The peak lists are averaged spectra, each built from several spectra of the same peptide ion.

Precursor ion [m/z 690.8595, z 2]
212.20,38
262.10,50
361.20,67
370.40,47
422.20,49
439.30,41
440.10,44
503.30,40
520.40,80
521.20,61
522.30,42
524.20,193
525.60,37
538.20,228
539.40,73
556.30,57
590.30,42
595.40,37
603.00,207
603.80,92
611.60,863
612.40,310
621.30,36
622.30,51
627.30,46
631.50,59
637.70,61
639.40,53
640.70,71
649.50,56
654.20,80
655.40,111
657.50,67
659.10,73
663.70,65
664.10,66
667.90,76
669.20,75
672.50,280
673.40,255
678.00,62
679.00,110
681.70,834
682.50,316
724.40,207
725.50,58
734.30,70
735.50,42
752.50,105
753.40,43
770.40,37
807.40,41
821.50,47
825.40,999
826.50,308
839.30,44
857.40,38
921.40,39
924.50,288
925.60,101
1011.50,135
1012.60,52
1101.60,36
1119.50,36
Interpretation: TGPNSVTLSYVSR, 99%
Molecular formula: C59H97N17O21
Intensity explained: 61%
Bond coverage: 9 of 12
From protein: Sphingoid long chain base kinase 4 (lcb4, O14159)
Position in protein: 59-71
Taxon: Schizosaccharomyces pombe
Labelled peaks:
ion	m/z
y2	262.10
y3	361.20
b5-H2O	439.30
b5-NH3	440.10
y4	524.20
b6-H2O	538.20
b6	556.30
y11-H2O++	603.00
y11++	611.60
parent-H2O++	681.70
y6	724.40
y6 M+1	725.50
b8-H2O	752.50
b8	770.40
y7-H2O	807.40
y7	825.40
y7 M+1	826.50
b9-H2O	839.30
b9	857.40
y8	924.50
y8 M+1	925.60
y9	1011.50
y9 M+1	1012.60
b11-H2O	1101.60
b11	1119.50

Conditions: The origin of the sample is Schizosaccharomyces pombe. The fragments were produced by CID. Fragment masses are of low resolution, good to about 0.5 m/z.